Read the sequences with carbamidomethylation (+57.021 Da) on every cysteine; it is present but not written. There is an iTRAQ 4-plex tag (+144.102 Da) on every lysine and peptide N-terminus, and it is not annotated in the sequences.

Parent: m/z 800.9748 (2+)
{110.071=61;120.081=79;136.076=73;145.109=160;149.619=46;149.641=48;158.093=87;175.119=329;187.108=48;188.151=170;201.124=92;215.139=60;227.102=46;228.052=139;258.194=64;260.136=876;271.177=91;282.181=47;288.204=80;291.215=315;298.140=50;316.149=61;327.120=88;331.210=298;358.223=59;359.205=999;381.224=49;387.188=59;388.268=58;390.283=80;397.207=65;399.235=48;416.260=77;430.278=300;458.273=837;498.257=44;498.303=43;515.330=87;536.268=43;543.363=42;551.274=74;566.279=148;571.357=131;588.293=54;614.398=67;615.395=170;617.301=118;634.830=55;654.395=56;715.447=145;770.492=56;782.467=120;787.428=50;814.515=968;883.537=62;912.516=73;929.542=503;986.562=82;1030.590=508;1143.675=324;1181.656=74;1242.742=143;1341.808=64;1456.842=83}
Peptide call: DVVLTN[+0.9840]VTVVQLR, 99%
PTMs: deamidation on N6
Calculated monoisotopic mass: 1599.9318 Da
Precursor error: +2.1 ppm
Backbone bonds with an ion: 12 of 12
Source protein: Glyceraldehyde-3-phosphate dehydrogenase, testis-specific (Gapdhs, Q64467)
Species: Mus musculus
Labelled peaks:
{110.071=61 = ?;120.081=79 = ?;136.076=73 = ?;145.109=160 = cleaved tag;149.619=46 = ?;149.641=48 = ?;158.093=87 = y1-NH3;175.119=329 = y1;187.108=48 = ?;188.151=170 = ?;201.124=92 = int VT;215.139=60 = int LT;227.102=46 = ?;228.052=139 = ?;258.194=64 = ?;260.136=876 = b1;271.177=91 = y2-NH3;282.181=47 = ?;288.204=80 = y2;291.215=315 = ?;298.140=50 = int TN[+0.9840]V-H2O;316.149=61 = int TN[+0.9840]V;327.120=88 = ?;331.210=298 = a2;358.223=59 = y6²⁺;359.205=999 = b2;381.224=49 = ?;387.188=59 = ?;388.268=58 = ?;390.283=80 = ?;397.207=65 = ?;399.235=48 = y3-NH3;416.260=77 = y3;430.278=300 = a3;458.273=837 = b3;498.257=44 = ?;498.303=43 = y4-NH3;515.330=87 = y4;536.268=43 = ?;543.363=42 = a4;551.274=74 = ?;566.279=148 = ?;571.357=131 = b4;588.293=54 = ?;614.398=67 = y5;615.395=170 = ?;617.301=118 = ?;634.830=55 = ?;654.395=56 = b5-H2O;715.447=145 = y6;770.492=56 = ?;782.467=120 = ?;787.428=50 = b6;814.515=968 = y7;883.537=62 = ?;912.516=73 = y8-NH3;929.542=503 = y8;986.562=82 = ?;1030.590=508 = y9;1143.675=324 = y10;1181.656=74 = ?;1242.742=143 = y11;1341.808=64 = y12;1456.842=83 = ?}

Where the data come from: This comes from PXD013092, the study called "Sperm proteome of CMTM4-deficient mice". The sample derives from Mus musculus. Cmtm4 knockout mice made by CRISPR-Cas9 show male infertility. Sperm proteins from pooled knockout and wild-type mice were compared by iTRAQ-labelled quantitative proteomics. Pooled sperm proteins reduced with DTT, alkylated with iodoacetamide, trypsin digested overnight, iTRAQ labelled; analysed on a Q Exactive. Sample details: material: sperm; itraq mix: Cmtm4 knockout and wild type. Protein digestion was performed with trypsin. Analysis was carried out on Q Exactive.